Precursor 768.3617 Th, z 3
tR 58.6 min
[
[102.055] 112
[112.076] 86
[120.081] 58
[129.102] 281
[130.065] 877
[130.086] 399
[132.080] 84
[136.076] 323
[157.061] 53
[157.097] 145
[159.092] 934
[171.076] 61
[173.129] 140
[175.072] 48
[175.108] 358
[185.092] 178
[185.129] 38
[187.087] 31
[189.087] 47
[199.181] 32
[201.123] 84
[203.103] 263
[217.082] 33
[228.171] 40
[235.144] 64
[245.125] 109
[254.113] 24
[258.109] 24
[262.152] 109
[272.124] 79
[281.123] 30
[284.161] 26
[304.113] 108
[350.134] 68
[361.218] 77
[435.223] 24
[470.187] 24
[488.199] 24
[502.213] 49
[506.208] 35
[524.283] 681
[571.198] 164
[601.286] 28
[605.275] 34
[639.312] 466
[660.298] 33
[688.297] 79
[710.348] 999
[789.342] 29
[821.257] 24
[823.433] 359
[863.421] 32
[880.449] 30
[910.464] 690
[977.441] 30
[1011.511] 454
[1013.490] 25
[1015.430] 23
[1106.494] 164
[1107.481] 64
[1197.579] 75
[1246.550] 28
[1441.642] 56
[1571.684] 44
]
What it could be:
1. TTSSEVKEDEWTSLADYVSR (high, 99%)
Modifications: none; Molecular formula: C98H151N25O39; Calculated monoisotopic mass: 2302.0601 Da; Intensity explained: 73%; Bonds covered: 14 of 19; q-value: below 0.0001; Source protein: Chaperone protein HtpG (htpG, A0AAE6M825); Residues: 416-435; Order not fixed by the main ion series: S3-E5, K7-E8, S19-R20
Explained peaks:
* 102.06 = immonium E
* 136.08 = immonium Y
* 157.06 = internal SS-18
* 159.09 = immonium W
* 171.08 = internal TS-18
* 173.13 = internal SL-28
* 175.07 = internal SS
* 175.11 = a2
* 185.09 = b2-18
* 185.13 = internal LA
* 189.09 = internal TS
* 201.12 = internal SL
* 203.10 = b2
* 217.08 = internal SE
* 228.17 = internal VK
* 245.13 = y2-17
* 262.15 = y2
* 272.12 = b3-18
* 304.11 = internal SSE
* 350.13 = internal ADY
* 361.22 = y3
* 488.20 = b5-18
* 502.21 = internal KEDE
* 506.21 = b5
* 524.28 = y4
* 605.28 = b6
* 639.31 = y5
* 688.30 = b12-18(2+)
* 710.35 = y6
* 823.43 = y7
* 910.46 = y8
* 977.44 = b9
* 1011.51 = y9
* 1106.49 = b10
* 1197.58 = y10
* 1441.64 = y12

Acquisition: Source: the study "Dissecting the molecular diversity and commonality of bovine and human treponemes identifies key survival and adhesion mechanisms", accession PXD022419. The sample: material: cell pellet. The protein sample was treated with trypsin for digestion. Acquired on Q Exactive.